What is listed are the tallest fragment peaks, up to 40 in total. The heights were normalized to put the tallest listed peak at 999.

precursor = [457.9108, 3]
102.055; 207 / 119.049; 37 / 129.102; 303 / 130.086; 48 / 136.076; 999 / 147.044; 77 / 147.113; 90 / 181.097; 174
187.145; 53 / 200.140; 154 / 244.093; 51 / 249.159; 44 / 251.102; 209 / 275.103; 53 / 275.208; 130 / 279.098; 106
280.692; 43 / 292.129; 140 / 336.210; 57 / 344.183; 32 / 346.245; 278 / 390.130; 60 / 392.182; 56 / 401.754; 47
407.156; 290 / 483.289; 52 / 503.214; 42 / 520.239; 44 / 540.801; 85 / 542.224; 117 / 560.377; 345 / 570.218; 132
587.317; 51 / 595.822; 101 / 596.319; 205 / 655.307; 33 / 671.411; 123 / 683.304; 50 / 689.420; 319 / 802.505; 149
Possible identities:
* YQDYLETIAKK	firm, 99%
Mods: none | Elemental formula: C63H98N14O20 | Error: +1.7 ppm | Bond coverage: 8 of 10 | Species: Cellulophaga lytica | Specificity: one end was not made by the enzyme | Order not fixed by the main ion series: Y1-Q2, T7-I8
Marked peaks:
m/z 147.113: y1
m/z 275.208: y2
m/z 346.245: y3
m/z 560.377: y5
m/z 280.692: y5++
m/z 689.420: y6
m/z 802.505: y7
m/z 401.754: y7++
m/z 483.289: y8++
m/z 540.801: y9++
m/z 292.129: b2
m/z 407.156: b3
m/z 570.218: b4
m/z 683.304: b5
m/z 129.102: y1-H2O
m/z 130.086: y1-NH3
m/z 671.411: y6-H2O
m/z 336.210: y6-H2O++
m/z 595.822: y10-H2O++
m/z 596.319: y10-NH3++
m/z 275.103: b2-NH3
m/z 390.130: b3-NH3
m/z 542.224: a4
m/z 655.307: a5
m/z 200.140: internal-AK
m/z 244.093: internal-QD
m/z 251.102: internal-DY-CO
m/z 279.098: internal-DY
m/z 344.183: internal-LET
m/z 392.182: internal-DYL
m/z 520.239: internal-QDYL
m/z 102.055: Imm-E
m/z 136.076: Imm-Y

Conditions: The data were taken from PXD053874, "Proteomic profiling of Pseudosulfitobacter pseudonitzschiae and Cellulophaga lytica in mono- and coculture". Organisms in this study: Cellulophaga lytica and Pseudosulfitobacter pseudonitzschiae. Experimental condition: material: cells from agar colonies; medium: RMAR agar (1.2% agar). Protease for the digest: trypsin. The instrument in this experiment was Orbitrap Exploris 480; ions were fragmented by HCD.